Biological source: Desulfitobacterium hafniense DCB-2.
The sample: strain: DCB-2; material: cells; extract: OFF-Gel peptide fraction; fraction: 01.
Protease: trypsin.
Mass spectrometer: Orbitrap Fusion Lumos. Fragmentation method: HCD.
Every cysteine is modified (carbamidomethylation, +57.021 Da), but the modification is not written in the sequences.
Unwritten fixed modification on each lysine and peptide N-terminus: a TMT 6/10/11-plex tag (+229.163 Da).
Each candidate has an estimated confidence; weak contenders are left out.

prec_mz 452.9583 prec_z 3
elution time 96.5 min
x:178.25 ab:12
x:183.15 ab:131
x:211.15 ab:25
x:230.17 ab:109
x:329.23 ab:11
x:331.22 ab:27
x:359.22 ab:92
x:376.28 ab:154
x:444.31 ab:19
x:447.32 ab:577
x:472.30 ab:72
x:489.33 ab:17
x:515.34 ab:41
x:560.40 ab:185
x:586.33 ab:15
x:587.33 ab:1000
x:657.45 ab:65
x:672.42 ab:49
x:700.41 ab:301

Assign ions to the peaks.
183.15 int(LP-CO); 211.15 int(LP); 230.17 whole tag; 329.23 y(4)++; 331.22 a(1); 359.22 b(1); 376.28 y(1); 444.31 a(2); 447.32 y(2); 472.30 b(2); 657.45 y(4); 672.42 a(4); 700.41 b(4)

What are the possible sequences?
ELLDLPAK
Confidence in the match: highly likely, 85%
Runners-up: ELLDPLAK - less likely, 10%

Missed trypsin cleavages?
None present.

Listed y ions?
y1, y2 and y4.

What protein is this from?
Protein FixC (DSY3786, Q24QW7), residues 188 to 195.